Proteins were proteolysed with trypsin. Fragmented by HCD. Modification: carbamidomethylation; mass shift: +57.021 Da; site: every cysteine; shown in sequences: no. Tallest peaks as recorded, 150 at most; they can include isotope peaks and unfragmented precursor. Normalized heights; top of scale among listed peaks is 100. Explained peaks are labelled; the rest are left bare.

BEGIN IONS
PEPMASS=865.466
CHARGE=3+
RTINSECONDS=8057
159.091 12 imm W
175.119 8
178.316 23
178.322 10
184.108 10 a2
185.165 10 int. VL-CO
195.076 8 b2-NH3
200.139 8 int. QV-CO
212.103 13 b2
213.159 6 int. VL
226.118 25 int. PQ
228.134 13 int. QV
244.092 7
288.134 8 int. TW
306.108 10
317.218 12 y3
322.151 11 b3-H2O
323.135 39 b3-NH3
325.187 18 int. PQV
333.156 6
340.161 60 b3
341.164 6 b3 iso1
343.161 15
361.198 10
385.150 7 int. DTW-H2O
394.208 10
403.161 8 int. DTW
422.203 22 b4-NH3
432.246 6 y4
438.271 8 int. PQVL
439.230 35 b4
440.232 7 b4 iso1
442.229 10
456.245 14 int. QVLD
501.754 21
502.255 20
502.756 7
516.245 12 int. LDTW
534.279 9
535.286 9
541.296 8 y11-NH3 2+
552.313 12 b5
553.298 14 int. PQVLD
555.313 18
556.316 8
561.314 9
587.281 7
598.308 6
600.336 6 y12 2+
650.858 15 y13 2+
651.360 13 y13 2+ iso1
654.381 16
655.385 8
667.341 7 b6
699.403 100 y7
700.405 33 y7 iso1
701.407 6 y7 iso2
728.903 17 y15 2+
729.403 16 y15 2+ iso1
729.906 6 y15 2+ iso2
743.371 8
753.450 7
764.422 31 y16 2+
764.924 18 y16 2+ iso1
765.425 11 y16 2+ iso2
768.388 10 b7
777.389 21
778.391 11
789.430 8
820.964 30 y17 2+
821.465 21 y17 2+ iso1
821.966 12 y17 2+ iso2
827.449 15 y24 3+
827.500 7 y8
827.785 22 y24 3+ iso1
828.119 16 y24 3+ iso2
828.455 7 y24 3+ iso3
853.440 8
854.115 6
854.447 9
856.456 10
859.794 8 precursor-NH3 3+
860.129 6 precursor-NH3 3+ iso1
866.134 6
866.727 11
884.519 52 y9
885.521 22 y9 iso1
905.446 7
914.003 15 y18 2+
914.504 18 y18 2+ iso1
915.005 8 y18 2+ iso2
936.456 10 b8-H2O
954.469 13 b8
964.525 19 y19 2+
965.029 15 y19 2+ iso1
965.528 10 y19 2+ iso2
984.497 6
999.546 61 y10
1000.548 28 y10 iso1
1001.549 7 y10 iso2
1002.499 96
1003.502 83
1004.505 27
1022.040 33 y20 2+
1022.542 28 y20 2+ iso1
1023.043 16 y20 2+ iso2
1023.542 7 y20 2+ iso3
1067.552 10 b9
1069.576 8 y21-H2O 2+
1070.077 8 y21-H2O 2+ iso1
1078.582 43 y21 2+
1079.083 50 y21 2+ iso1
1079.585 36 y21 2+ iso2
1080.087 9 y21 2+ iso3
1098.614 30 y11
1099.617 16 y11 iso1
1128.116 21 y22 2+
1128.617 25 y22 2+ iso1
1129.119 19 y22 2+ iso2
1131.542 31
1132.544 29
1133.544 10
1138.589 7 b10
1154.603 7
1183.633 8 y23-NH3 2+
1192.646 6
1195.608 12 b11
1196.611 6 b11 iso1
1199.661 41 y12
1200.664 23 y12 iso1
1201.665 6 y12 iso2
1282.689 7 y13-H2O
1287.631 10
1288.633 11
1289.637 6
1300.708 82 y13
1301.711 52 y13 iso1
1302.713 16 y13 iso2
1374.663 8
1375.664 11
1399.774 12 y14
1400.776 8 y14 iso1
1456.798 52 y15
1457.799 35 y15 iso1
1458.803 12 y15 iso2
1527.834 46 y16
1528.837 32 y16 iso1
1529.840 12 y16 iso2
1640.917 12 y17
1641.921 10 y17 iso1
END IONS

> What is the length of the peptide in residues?
Peptide length = 25 residues.

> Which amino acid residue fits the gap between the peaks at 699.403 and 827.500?
The gap amounts to 128.097; the matching residue is lysine (K) at residue mass 128.095.

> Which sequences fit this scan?
NPQVLDTWLAGVTTVDGKPGLDAVK - almost certain